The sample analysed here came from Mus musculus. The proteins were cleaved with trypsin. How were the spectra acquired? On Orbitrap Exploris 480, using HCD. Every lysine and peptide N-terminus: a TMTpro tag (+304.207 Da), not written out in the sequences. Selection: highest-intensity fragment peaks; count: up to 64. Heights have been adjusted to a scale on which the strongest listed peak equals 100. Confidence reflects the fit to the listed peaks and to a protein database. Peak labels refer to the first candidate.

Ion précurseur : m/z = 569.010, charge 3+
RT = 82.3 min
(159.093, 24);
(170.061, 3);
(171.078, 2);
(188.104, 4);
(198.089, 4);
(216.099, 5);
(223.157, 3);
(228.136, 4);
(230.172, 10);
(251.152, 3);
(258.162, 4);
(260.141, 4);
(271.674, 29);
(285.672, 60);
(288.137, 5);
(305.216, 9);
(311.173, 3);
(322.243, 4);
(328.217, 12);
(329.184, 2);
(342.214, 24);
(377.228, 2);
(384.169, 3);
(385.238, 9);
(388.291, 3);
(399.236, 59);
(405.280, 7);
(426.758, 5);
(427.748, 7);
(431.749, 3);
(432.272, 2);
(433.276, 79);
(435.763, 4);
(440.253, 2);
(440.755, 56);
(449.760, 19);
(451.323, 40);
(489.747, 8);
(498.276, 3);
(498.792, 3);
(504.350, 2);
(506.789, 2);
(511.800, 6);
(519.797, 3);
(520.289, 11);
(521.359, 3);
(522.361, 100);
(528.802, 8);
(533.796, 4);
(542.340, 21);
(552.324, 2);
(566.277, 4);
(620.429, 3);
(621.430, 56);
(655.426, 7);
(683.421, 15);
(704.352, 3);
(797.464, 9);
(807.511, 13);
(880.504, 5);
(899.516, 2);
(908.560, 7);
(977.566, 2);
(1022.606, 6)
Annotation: Imm-W at 159.09 | int(NT-CO) at 188.10 | int(NT-H2O) at 198.09 | int(NT) at 216.10 | int(HI-CO) at 223.16 | int(IN) at 228.14 | int(HI) at 251.15 | int(TW-CO) at 260.14 | b2++ at 285.67 | int(TW) at 288.14 | whole tag at 305.22 | int(INT-H2O) at 311.17 | int(INT) at 329.18 | b3++ at 342.21 | b4++ at 399.24 | a1 at 405.28 | b1 at 433.28 | b5-H2O++ at 440.76 | b5++ at 449.76 | y1 at 451.32 | y2-H2O at 504.35 | y6++ at 511.80 | y2 at 522.36 | b6-H2O++ at 533.80 | a2 at 542.34 | b2-H2O at 552.32 | y3 at 621.43 | a3 at 655.43 | b3 at 683.42 | b4 at 797.46 | y4 at 807.51 | b5-H2O at 880.50 | y5 at 908.56 | y6 at 1022.61
Sequence: QHINTWVAK
Estimated confidence: secure
Formula: C66[13C]14H127N17[15N]4O19
Monoisotopic mass: 1703.9968 Da
Precursor neutral mass: 1704.008 Da
Order taken from the database: none